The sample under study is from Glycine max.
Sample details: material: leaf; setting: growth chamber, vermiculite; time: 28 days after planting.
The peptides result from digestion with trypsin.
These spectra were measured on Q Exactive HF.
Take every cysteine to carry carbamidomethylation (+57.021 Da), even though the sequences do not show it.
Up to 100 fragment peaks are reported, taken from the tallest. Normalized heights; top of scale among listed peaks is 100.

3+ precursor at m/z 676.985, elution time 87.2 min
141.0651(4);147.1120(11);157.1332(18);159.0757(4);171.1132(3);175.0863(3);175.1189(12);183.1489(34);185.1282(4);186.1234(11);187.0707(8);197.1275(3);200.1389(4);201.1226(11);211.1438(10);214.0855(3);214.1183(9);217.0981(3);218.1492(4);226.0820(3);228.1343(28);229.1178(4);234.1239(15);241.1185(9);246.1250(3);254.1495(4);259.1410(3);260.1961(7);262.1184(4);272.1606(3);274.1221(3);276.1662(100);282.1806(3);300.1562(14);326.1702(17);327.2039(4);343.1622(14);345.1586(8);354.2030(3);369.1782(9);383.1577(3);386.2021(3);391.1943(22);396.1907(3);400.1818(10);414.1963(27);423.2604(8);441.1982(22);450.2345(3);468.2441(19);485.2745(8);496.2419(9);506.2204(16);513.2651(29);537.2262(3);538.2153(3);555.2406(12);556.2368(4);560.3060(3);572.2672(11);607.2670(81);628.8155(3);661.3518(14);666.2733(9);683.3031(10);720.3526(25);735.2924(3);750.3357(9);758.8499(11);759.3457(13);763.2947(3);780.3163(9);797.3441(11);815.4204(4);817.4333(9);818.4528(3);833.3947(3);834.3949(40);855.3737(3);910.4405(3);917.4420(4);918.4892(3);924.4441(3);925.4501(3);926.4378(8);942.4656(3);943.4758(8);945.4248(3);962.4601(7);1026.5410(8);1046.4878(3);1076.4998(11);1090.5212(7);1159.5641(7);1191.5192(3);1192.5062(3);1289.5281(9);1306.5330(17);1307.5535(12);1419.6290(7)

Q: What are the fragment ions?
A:
| m/z | ion |
|---|---|
| 276.1662 | y2 |
| 607.2670 | y5 |
| 834.3949 | y7 |
| 183.1489 | internal PL-CO |
| 513.2651 | b5 |
| 228.1343 | internal LN |
| 414.1963 | b4 |
| 720.3526 | y6 |
| 441.1982 | internal PLDD |
| 391.1943 | y3 |
| 326.1702 | internal PLD |
| 1306.5330 | y11 |
| 506.2204 | y4 |
| 343.1622 | internal DLN |
| 300.1562 | b3 |
| 759.3457 | y13^2 13C |
| 175.1189 | y1 |
| 555.2406 | internal PLDDN |
| 186.1234 | internal NV-CO |
| 758.8499 | y13^2 |
| 1076.4998 | y9 |
| 201.1226 | internal DL-CO |
| 683.3031 | internal PLDDNQ |
| 211.1438 | internal PL |
| 496.2419 | b5-NH3 |
| 1289.5281 | y11-NH3 |
| 214.1183 | internal NV |
| 750.3357 | y13-NH3^2 |
| 187.0707 | b2 |
| 485.2745 | a5 |
| 1419.6290 | y12 |
| 962.4601 | y8 |
| 200.1389 | internal LN-CO |
| 229.1178 | internal DL |
| 327.2039 | internal LNV |
| 159.0757 | a2 |
| 945.4248 | y8-NH3 |
| 1191.5192 | y10 |
| 272.1606 | a3 |
| 396.1907 | b4-H2O |
| 386.2021 | a4 |
| 259.1410 | y2-NH3 |
| 197.1275 | internal VP |

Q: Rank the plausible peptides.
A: ADLNVPLDDNQNITDDTR
ID confidence: 0.99

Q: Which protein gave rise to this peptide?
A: Phosphoglycerate kinase (LOC100795933, I1KTX8), residues 103 to 120; it is shared, with other genes numbering 1.

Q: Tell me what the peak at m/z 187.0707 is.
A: That's b2 at m/z 187.0707, in other words the first 2 residues (AD), charge 1+.

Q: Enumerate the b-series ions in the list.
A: b2, b3, b4 and b5.